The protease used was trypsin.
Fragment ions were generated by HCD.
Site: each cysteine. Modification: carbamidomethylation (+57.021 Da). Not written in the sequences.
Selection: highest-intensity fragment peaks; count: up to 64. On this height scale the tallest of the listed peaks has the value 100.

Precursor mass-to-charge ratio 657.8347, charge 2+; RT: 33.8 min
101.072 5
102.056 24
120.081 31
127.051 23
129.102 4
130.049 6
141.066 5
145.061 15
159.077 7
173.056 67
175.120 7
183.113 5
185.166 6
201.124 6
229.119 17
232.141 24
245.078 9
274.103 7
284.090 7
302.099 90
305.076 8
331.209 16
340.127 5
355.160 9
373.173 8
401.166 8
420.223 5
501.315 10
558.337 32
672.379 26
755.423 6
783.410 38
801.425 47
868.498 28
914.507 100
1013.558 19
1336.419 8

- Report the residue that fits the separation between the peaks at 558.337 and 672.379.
  Peak-to-peak difference 114.042; matches asparagine (N), residue mass 114.043.

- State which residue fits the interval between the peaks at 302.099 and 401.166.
  Between the peaks lies a gap of 99.067, matching valine (V), for which the residue mass is 99.068.

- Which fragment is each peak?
  175.12 y1 +R | 232.14 y2 +G | 331.21 y3 +V | 501.32 y5 +GL | 558.34 y6 +G | 672.38 y7 +N | 801.43 y8 +T[Formyl] | 914.51 y9 +L | 173.06 b2 +GD | 302.10 b3 +E | 401.17 b4 +V | 783.41 y8-H2O | 284.09 b3-H2O | 145.06 a2 | 274.10 a3 | 373.17 a4 | 201.12 int EV-CO | 229.12 int EV | 245.08 int DE | 102.06 immonium E

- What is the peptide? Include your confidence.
  1. GDEVLT[Formyl]NGGLVGR - good, 90%

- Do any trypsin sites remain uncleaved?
  There are none.

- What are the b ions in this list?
  b2, b3 and b4.

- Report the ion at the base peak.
  What appears at m/z 914.507 is y9, namely the last 9 residues (LTNGGLVGR), charge 1+.

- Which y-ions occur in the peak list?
  y1, y2, y3, y5, y6, y7, y8 and y9.